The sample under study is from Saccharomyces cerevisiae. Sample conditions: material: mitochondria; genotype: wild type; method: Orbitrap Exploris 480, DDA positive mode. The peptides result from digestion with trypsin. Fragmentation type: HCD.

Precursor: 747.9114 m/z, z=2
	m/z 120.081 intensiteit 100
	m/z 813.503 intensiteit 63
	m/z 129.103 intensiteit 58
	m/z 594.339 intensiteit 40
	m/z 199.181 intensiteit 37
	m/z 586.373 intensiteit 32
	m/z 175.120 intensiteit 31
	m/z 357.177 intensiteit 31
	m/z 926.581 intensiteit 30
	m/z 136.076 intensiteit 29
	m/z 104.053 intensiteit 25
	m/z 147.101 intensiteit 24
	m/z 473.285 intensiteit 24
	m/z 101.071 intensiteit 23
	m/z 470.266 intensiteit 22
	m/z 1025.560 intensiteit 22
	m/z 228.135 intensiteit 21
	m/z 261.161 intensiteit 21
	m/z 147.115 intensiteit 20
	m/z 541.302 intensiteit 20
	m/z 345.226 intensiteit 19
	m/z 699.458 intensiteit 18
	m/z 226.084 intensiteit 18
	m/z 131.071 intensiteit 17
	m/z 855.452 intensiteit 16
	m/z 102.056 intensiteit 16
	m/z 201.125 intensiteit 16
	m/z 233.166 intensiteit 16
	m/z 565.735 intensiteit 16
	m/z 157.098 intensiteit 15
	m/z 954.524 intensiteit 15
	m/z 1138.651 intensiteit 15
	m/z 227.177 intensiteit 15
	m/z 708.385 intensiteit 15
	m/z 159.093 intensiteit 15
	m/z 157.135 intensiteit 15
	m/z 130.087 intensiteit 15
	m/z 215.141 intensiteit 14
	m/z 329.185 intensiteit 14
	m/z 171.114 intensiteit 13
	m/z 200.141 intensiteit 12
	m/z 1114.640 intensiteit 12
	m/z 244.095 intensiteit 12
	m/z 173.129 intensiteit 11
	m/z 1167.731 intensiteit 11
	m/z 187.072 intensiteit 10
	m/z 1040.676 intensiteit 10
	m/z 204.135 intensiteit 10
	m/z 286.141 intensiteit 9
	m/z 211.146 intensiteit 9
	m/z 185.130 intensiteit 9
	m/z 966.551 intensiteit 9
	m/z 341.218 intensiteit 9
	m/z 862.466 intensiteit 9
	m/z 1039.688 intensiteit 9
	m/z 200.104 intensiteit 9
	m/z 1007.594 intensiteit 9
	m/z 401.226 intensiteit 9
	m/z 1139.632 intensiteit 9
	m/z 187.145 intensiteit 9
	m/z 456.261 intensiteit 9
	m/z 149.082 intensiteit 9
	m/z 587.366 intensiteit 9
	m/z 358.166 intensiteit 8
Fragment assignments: 101.071 (imm(Q)) | 102.056 (a1) | 120.081 (imm(F)) | 175.120 (y1) | 226.084 (b2-H2O) | 244.095 (b2) | 329.185 (a3) | 341.218 (int. NIL) | 357.177 (b3) | 470.266 (b4) | 541.302 (b5) | 594.339 (y5) | 708.385 (y6) | 855.452 (y7) | 954.524 (y8) | 1025.560 (y9) | 1138.651 (y10)
Call: [Acetyl]-SNILAVFNPPPQR
Estimated confidence: near certain
Monoisotopic mass: 1493.7991 Da
Matched intensity: 34%
Cleavages seen: 8 of 12
Protein: Uncharacterized protein YDL157C, mitochondrial (YDL157C, Q12082)
Measured neutral mass: 1493.808 Da
Stretches of unproven order: S1-N2, P9-Q12